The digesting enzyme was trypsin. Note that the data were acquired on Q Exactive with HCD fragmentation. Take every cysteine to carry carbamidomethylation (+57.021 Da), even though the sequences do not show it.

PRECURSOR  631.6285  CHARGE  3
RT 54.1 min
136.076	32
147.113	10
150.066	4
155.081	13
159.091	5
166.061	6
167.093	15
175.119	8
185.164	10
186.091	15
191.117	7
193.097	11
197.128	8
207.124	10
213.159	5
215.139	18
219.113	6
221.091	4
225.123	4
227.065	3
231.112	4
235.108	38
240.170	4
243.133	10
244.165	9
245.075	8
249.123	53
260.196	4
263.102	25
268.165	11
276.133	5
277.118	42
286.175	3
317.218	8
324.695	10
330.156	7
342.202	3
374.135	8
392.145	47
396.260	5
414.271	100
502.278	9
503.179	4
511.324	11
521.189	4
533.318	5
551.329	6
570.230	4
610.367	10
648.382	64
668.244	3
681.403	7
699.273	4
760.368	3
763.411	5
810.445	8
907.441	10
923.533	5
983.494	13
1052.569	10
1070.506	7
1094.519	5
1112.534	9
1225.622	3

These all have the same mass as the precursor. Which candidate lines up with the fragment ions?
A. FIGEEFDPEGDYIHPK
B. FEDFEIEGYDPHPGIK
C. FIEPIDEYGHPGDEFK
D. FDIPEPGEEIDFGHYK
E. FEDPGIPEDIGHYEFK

B, which is FEDFEIEGYDPHPGIK. Ion types: b and y; matched: 3 for A, 13 for B, 1 for C, 2 for D and 3 for E.

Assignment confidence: near certain, 99%
Peak labels:
y4	414.271
y6	648.382
a2	249.123
b3	392.145
b2	277.118
DF-CO internal	235.108
immonium Y	136.076
DF internal	263.102
EI-CO internal	215.139
y9	983.494
PG internal	155.081
PGI internal	268.165
GY-CO internal	193.097
y1	147.113
y6²⁺	324.695
EI internal	243.133
y10	1112.534
PHPGI internal	502.278
b3-H2O	374.135
ED internal	245.075
y3	317.218
y5	551.329
y7	763.411
y10-H2O	1094.519
y4-H2O	396.260
EDFE internal	521.189
y2	260.196
GY internal	221.091
EI-H2O internal	225.123
y11	1225.622
ED-H2O internal	227.065